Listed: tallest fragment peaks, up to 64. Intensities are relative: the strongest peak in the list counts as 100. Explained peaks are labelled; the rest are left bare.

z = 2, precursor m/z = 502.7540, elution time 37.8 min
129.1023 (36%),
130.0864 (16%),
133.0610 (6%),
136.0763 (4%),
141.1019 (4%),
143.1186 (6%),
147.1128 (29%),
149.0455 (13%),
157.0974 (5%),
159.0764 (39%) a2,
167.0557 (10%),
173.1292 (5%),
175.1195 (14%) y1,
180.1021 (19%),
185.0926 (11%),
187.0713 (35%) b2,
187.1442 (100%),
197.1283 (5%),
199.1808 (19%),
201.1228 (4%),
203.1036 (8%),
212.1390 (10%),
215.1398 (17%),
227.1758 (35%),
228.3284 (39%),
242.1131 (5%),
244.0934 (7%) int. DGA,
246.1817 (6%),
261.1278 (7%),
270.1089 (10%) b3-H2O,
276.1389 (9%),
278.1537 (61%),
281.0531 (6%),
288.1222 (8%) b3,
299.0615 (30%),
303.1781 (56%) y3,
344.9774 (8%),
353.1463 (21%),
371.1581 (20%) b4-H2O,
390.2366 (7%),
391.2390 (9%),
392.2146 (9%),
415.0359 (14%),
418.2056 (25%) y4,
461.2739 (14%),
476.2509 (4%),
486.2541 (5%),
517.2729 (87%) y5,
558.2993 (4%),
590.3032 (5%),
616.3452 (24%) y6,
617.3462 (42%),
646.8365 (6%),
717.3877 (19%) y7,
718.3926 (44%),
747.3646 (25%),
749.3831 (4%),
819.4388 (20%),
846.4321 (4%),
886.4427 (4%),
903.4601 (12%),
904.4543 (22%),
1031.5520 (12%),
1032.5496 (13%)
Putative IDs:
  DATTVVDGAR, probability 99%
Elemental formula: C40H69N13O17; Error: +0.0 ppm; Matched intensity: 29%; Backbone bonds with an ion: 7 of 9; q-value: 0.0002; Protein match: Tfp pilus assembly protein, tip-associated adhesin PilY1 (NCTC10529_00086, A0AAX2J107); Residues: 873-882; Neutral mass: 1003.493 Da; Residues whose order the peaks leave open: D1-A2, G8-A9
Probably mixed in: TLIM(ox)KGVGNDAGSVK (3+, m/z 502.60): 147.1128: y1, 215.1398: b2, 246.1817: y2, 390.2366: y4, 461.2739: y5, 747.3646: y8, 846.4321: y9, 903.4601: y10, 1031.5520: y11

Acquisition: The sample analysed here came from Kingella kingae PYKK081. The sample: strain: KK03; genotype: wild type; material: purified type IV pili; medium: chocolate agar. Proteins were cut into peptides with trypsin. Run on Orbitrap Exploris 480.